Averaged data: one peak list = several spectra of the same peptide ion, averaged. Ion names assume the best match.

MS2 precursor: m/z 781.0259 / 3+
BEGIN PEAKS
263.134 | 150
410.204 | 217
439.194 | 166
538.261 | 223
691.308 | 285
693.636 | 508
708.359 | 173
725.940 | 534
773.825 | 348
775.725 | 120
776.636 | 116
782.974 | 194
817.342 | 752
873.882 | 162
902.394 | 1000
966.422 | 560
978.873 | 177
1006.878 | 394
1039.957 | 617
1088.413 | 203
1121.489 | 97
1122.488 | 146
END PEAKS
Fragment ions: 691.31 (y6) | 439.19 (y8^2 +AD) | 773.83 (y14^2) | 817.34 (y15^2 +S) | 873.88 (y16^2 +I) | 902.39 (y17^2 +G) | 966.42 (y18^2 +Q) | 1039.96 (y19^2 +F) | 693.64 (y19^3) | 1121.49 (y20^2 +Y) | 263.13 (b2 +VY) | 410.20 (b3 +F) | 538.26 (b4 +Q) | 708.36 (b6 +GI)
Sequence: VYFQGISPTHYNGADWGEGSR
Confidence in the match: probable
Not ruled out: none in contention
Molecular formula: C105H145N29O33
Monoisotopic mass: 2340.0560 Da
Backbone bonds with an ion: 9 of 20

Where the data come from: Taxon: Zea mays. The peptide ions were fragmented by CID.